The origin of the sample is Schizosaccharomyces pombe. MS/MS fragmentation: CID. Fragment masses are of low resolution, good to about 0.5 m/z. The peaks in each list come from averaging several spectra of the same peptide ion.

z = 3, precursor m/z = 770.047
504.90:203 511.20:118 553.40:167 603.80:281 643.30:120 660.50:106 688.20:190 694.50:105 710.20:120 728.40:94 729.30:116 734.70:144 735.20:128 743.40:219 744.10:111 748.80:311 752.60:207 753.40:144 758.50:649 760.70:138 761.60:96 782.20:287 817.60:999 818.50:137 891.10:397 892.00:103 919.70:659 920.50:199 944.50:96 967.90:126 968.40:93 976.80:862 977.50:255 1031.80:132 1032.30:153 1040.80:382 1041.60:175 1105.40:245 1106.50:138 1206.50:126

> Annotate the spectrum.
- y8++, 504.90
- y9 +P, 1105.40
- y9++, 553.40
- y10 +T, 1206.50
- y10++, 603.80
- y11++ +I, 660.50
- y14++ +GSV, 782.20
- y15++ +A, 817.60
- y16++ +F, 891.10
- y17++ +G, 919.70
- y18++ +N, 976.80
- y20++ +GA, 1040.80
- b6-NH3, 511.20
- b8-H2O, 728.40
- b8-NH3, 729.30
- y9 isotope, 1106.50

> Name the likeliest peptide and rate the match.
1. LDGANGFAGSVITPHYDSM[+15.9949]LVK [high, 99%]

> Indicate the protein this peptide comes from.
Pyruvate carboxylase (pyr1, Q9UUE1), residues 405 to 426.

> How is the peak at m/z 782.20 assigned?
m/z 782.20 corresponds to y14++, i.e. the last 14 residues (GSVITPHYDSMLVK), charge 2+.

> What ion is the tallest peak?
For m/z 817.60, the assignment is y15++: the last 15 residues (AGSVITPHYDSMLVK), charge 2+.